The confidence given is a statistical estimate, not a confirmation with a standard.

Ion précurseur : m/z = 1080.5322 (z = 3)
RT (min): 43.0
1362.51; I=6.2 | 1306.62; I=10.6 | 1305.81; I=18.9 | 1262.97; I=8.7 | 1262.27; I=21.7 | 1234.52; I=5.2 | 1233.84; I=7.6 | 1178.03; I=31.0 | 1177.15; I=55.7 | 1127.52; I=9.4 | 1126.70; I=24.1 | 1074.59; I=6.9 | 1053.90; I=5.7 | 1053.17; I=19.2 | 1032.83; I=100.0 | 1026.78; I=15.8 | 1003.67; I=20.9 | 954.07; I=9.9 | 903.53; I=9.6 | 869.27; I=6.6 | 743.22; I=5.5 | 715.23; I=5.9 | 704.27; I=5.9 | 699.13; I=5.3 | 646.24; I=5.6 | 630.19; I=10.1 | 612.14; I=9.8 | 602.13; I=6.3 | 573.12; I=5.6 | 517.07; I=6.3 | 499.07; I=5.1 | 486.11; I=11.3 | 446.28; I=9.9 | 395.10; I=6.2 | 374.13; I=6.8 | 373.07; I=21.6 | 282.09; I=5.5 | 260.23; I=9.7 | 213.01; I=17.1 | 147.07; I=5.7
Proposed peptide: GSPDC(+57.02)LSGLTFVVTGVLESMEREEAESVIK (99%)
Mods: carbamidomethylation on C5
Molecular formula: C138H227N35O50S2
Calculated mass: 3238.5737 Da
Error: +0.3 ppm
Bond coverage: 16 of 29
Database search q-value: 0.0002
Taxon: Drosophila melanogaster
Precursor neutral mass: 3238.575 Da
Order not shown by the fragments: G1-S2, P3-C5, G15-E18, S19-E24, A25-E26, S27-V28
Assigned peaks:
1032.83	y28(3+)
1177.15	y21(2+)
1126.70	y20(2+)
1262.27	y23(2+)
1003.67	y18(2+)
1053.17	y19(2+)
1305.81	y24(2+)
630.19	b6
446.28	y4
954.07	y17(2+)
612.14	b6-H2O
260.23	y2
903.53	y16(2+)
1233.84	y22(2+)
1074.59	p-H2O(3+)
869.27	b9-H2O
517.07	b5
1362.51	y25(2+)
704.27	y12(2+)
147.07	y1
646.24	y6
699.13	b7-H2O
1234.52	b12
499.07	b5-H2O

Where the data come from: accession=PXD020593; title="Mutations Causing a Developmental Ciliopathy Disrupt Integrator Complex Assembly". Organisms in this study: Drosophila melanogaster and Homo sapiens. Nuclear extracts, anti-FLAG agarose immunoprecipitation, S-Trap digestion with trypsin; nanoLC-MS/MS on C18 PepMap column, Orbitrap Fusion, positive mode top-speed DDA with ion-trap CID MS/MS, label free. Digestion: trypsin. Acquisition was done on Orbitrap Fusion. Low-resolution MS/MS; allow 0.5 m/z on fragment masses.